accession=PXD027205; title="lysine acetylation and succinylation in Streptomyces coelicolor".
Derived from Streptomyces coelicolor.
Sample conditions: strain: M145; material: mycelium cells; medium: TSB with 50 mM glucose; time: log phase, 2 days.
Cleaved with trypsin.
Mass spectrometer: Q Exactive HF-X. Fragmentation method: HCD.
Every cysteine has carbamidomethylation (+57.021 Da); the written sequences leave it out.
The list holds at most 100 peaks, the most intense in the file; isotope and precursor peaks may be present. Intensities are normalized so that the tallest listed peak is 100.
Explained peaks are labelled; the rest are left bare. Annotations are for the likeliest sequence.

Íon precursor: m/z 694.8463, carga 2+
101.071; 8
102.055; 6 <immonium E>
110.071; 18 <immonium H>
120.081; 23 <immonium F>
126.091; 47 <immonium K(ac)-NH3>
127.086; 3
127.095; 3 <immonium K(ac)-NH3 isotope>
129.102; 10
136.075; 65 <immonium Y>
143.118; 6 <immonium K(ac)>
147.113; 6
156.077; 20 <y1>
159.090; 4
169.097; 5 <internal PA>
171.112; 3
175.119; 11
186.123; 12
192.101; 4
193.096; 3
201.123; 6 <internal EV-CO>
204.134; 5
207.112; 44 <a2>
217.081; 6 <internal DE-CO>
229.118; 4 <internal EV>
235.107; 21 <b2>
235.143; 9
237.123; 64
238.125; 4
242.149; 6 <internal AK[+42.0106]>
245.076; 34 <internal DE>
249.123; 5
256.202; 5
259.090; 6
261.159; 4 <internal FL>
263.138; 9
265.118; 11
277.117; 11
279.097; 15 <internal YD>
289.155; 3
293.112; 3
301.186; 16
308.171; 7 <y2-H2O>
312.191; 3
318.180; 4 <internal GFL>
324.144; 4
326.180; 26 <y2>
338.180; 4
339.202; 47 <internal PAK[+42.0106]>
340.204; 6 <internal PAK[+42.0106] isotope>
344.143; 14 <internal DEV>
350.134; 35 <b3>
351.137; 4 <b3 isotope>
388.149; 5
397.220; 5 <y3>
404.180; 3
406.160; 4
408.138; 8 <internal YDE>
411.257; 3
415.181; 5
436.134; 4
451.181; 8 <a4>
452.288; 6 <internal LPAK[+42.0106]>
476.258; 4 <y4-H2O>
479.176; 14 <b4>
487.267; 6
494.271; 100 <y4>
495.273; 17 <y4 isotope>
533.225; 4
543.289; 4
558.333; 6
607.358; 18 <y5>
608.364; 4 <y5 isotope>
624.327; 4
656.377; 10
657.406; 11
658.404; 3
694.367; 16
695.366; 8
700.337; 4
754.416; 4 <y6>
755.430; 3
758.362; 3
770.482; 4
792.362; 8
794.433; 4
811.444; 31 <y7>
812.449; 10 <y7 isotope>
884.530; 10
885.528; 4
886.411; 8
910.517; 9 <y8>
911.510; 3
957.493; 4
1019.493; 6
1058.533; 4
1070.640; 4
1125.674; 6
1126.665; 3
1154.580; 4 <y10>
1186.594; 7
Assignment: AYDEVGFLPAK[+42.0106]H
Estimated confidence: 0.99
Elemental formula: C65H93N15O19
Matched intensity: 64%
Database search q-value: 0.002
Organism: Streptomyces coelicolor